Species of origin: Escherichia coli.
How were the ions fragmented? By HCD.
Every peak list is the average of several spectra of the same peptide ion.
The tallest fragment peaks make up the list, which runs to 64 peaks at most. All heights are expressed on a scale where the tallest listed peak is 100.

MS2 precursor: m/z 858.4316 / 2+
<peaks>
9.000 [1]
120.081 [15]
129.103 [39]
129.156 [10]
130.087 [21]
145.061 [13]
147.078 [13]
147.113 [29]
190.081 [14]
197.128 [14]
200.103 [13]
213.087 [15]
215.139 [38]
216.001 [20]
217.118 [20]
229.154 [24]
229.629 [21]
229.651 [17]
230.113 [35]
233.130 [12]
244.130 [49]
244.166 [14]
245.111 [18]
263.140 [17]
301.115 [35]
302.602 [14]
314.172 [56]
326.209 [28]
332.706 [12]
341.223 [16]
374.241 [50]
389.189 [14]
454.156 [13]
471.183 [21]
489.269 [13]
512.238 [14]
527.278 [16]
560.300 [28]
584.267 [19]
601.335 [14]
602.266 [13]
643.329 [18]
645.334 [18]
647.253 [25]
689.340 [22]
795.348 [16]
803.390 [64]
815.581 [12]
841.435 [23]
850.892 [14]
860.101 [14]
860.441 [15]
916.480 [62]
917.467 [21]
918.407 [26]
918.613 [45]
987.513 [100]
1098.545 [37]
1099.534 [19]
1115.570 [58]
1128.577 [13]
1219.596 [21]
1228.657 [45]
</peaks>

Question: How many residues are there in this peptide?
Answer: Peptide length = 17 residues.

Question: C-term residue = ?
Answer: K, that is, lysine.

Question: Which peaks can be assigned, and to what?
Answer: 147.113 (y1) | 374.241 (y4) | 489.269 (y5) | 560.300 (y6) | 803.390 (y8) | 916.480 (y9) | 987.513 (y10) | 1115.570 (y11) | 1228.657 (y12) | 129.103 (y1-H2O) | 130.087 (y1-NH3) | 229.154 (y2-NH3) | 1098.545 (y11-NH3) | 471.183 (b5-NH3) | 584.267 (b6-NH3) | 1099.534 (y11-NH3 isotope)

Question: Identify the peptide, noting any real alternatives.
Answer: TSNGQLQALNEADGAVK (0.99)

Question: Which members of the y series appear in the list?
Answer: y1, y4, y5, y6, y8, y9, y10, y11 and y12.

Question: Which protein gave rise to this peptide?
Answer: Outer membrane protein assembly factor BamB (bamB, P77774), residues 166 to 182.

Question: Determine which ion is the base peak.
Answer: For m/z 987.513, the assignment is y10: the last 10 residues (ALNEADGAVK), charge 1+.